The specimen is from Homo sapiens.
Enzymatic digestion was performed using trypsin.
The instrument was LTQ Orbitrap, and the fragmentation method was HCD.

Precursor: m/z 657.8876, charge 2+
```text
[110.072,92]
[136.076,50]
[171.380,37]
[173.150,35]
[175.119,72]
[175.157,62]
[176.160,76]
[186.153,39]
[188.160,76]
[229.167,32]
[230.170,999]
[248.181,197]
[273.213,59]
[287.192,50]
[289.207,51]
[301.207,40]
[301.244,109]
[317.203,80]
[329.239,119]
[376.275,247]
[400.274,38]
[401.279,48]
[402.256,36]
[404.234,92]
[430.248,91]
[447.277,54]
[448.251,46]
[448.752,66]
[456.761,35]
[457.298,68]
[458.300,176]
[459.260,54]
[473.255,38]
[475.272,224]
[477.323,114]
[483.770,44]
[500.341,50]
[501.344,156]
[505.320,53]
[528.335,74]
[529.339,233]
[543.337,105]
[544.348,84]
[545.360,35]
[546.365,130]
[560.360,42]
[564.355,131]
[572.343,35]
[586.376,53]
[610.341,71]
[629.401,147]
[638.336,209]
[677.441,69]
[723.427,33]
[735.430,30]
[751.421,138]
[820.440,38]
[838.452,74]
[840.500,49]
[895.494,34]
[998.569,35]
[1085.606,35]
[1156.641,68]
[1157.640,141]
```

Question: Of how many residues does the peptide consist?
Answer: 8 residues.

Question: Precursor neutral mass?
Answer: That works out to 1313.761 Da: (m/z − 1.00728) × 2.

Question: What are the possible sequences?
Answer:
1) (tmt)-SSAYLSTK(tmt): 0.99

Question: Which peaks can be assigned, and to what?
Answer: y1 376.28, y2 477.32, y3 564.36, y4 677.44, y5 840.50, y7 998.57, b1 317.20, b2 404.23, b3 475.27, b4 638.34, b5 751.42, b6 838.45, b6-H2O 820.44, a1 289.21, a3 447.28, a4 610.34, a5 723.43, Imm-Y 136.08, cleaved tag 230.17

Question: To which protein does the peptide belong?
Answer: Perilipin-2 (PLIN2, Q99541), residues 30 to 37.

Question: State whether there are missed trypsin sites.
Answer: Count: 0.